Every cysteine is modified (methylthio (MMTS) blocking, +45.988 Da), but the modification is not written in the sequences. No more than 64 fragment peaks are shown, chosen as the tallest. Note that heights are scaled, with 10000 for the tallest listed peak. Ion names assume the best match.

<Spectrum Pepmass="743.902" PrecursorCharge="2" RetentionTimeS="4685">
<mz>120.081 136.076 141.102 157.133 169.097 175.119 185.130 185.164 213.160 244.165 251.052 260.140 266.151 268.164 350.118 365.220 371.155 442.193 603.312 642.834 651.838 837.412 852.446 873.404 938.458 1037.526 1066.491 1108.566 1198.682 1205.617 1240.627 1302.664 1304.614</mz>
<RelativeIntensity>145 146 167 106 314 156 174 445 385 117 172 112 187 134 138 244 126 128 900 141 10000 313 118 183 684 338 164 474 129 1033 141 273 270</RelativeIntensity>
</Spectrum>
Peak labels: y1 at 175.12, y7 at 837.41, y8 at 938.46, y9 at 1037.53, y10 at 1108.57, y11 at 1205.62, y11 2+ at 603.31, y12 at 1302.66, y12 2+ at 651.84, b2 at 185.13, y12-H2O 2+ at 642.83, a2 at 157.13, int. AP-CO at 141.10, int. AP at 169.10, int. APP at 266.15, int. PAV at 268.16, int. PPAV at 365.22, immonium F at 120.08
ID: IAPPAVTGSLEFER (very strong, 99%)
Modified residues: none; Share of listed intensity explained: 85%; Backbone bonds with an ion: 7 of 13; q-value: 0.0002; Order not shown by the fragments: I1-A2, G8-E13

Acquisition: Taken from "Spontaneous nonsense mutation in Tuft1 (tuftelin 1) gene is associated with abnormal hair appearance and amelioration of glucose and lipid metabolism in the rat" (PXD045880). The sample was obtained from Rattus norvegicus. Experimental condition: strain: BXH6 recombinant inbred; material: liver; genotype: wild type. For digestion, trypsin was used. Instrument = Orbitrap Exploris 480; fragmentation = HCD.